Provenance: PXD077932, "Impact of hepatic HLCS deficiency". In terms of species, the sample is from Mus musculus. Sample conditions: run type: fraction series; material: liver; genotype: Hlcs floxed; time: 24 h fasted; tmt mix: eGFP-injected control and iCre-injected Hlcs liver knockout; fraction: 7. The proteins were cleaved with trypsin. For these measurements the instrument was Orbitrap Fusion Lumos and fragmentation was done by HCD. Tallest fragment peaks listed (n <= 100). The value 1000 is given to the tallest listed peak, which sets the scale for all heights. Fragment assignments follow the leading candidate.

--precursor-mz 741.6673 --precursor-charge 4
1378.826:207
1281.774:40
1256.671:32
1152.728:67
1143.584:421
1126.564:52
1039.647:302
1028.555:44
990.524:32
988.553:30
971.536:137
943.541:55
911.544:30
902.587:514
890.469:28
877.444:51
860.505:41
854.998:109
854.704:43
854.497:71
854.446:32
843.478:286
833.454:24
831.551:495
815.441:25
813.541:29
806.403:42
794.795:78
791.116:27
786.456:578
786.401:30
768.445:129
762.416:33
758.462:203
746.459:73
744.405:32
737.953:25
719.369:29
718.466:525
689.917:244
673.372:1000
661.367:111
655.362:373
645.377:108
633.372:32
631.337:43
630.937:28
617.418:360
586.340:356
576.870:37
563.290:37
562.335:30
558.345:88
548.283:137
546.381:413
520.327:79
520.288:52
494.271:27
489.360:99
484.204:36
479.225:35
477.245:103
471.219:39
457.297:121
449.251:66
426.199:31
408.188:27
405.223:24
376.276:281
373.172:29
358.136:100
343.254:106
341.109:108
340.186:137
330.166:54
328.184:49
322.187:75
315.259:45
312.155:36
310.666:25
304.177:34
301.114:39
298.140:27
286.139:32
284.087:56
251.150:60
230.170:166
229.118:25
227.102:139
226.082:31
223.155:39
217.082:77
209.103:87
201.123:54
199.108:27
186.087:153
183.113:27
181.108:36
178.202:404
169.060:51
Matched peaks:
y1 +K[TMT6plex]: 376.28
y2 +L: 489.36
y3 +G: 546.38
y4 +A: 617.42
y5 +T: 718.47
y6 +L: 831.55
y7 +A: 902.59
y8 +H: 1039.65
y8++: 520.33
y9 +L: 1152.73
y9++: 576.87
y10 +E: 1281.77
y11 +P: 1378.83
y11++: 689.92
y12++ +L: 746.46
y14++ +SE: 854.50
b1 +[TMT6plex]-I: 343.25
b2 +N: 457.30
b3 +E: 586.34
b4 +S: 673.37
b5 +I: 786.46
b6 +G: 843.48
b7 +Q: 971.54
b8 +G: 1028.56
b9 +D: 1143.58
b10 +L: 1256.67
y6-H2O: 813.54
y17-NH3++: 988.55
b4-H2O: 655.36
b5-H2O: 768.45
b9-NH3: 1126.56
a1: 315.26
a3: 558.35
a4: 645.38
a5: 758.46
a7: 943.54
internal HA-CO: 181.11
internal SI-H2O: 183.11
internal GQ: 186.09
internal PE-CO: 199.11
internal SI: 201.12
internal HA: 209.10
internal ES: 217.08
internal LH-CO: 223.16
internal PE: 227.10
internal DL: 229.12
internal LH: 251.15
internal GDL: 286.14
internal QGD: 301.11
internal ESI-H2O: 312.16
internal LHA: 322.19
internal ESI: 330.17
internal ELP: 340.19
internal GQGD: 358.14
internal GDLS: 373.17
internal PELH: 477.25
internal PELHA: 548.28
internal PELHAL: 661.37
cleaved tag: 230.17
y14++ 13C: 855.00
Top candidate: [TMT6plex]-INESIGQGDLSELPELHALTAGLK[TMT6plex]
P(correct): 99%
Mods: a TMT 6/10/11-plex tag on the N-terminus and a TMT 6/10/11-plex tag on K24 | Mass error: +0.7 ppm | Cleavages seen: 22 of 23 | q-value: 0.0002 | Residues whose order the peaks leave open: S11-E12